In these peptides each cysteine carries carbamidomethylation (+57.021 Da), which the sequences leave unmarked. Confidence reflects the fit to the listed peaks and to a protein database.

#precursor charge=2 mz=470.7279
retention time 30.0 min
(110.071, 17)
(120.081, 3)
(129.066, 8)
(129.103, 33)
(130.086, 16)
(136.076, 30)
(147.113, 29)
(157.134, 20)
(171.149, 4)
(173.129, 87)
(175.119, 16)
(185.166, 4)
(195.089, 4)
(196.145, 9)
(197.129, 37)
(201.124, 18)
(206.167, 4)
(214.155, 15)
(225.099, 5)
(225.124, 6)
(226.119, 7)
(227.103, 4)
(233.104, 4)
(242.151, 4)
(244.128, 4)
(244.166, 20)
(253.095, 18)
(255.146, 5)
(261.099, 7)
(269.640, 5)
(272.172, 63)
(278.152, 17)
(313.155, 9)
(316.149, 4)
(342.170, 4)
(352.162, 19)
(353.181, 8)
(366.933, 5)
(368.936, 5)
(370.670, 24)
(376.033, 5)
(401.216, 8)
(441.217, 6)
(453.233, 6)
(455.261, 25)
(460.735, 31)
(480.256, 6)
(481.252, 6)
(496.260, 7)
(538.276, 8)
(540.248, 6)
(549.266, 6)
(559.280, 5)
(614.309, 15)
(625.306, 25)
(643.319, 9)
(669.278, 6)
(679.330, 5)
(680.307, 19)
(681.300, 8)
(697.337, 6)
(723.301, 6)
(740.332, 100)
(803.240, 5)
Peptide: TVDSHEPR - 0.99
Mods: none
Chemical formula: C38H61N13O15
Calculated monoisotopic mass: 939.4410 Da
Precursor mass error: +0.3 ppm
Share of listed intensity explained: 45%
Backbone bonds with an ion: 6 of 7
Taxon: Homo sapiens
Peak annotations: y1 = 175.12, y2 = 272.17, y3 = 401.22, y4 = 538.28, y4^2+ = 269.64, y5 = 625.31, y5^2+ = 313.16, y6 = 740.33, y6^2+ = 370.67, b2 = 201.12, b3 = 316.15, b5 = 540.25, b6 = 669.28, y2-17 = 255.15, y6-17 = 723.30, a2 = 173.13, internal SH = 225.10, internal EP = 227.10, imm H = 110.07

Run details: The sample originates from Homo sapiens. Fragmentation type: HCD.